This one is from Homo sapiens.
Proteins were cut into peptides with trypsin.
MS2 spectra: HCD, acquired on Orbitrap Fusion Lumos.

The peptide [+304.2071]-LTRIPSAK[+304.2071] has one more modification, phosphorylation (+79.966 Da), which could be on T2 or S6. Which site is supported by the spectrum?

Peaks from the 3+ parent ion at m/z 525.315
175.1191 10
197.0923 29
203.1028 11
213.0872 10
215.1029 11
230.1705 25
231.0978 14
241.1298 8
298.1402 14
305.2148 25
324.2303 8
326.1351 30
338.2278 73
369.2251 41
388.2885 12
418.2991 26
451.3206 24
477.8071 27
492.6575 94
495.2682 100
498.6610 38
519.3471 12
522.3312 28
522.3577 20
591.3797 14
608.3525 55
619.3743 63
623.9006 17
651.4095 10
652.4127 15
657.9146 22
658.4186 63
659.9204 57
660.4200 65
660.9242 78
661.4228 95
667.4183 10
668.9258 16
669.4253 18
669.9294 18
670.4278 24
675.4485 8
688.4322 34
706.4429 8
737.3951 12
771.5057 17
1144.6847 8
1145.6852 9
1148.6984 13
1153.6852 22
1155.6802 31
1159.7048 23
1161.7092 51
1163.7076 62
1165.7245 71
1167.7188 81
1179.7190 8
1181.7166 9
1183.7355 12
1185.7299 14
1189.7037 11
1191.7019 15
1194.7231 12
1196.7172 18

The evidence from b3++ at 338.2278, b2+ at 519.3471 and b3+ at 675.4485 fits S6 and not T2. The site is S6: [+304.2071]-LTRIPS[+79.9663]AK[+304.2071].

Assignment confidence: 99%
Assignments: 451.3206 -> y1+ +K[+304.2071]; 522.3577 -> y2+ +A; 418.2991 -> b1+ +[+304.2071]-L; 519.3471 -> b2+ +T; 675.4485 -> b3+ +R; 338.2278 -> b3++; 591.3797 -> y3-H3PO4+; 688.4322 -> y4-H3PO4+; 658.4186 -> b3-NH3+; 771.5057 -> b4-NH3+; 477.8071 -> b6-H3PO4++; 492.6575 -> parent-H3PO4+++; 305.2148 -> intact tag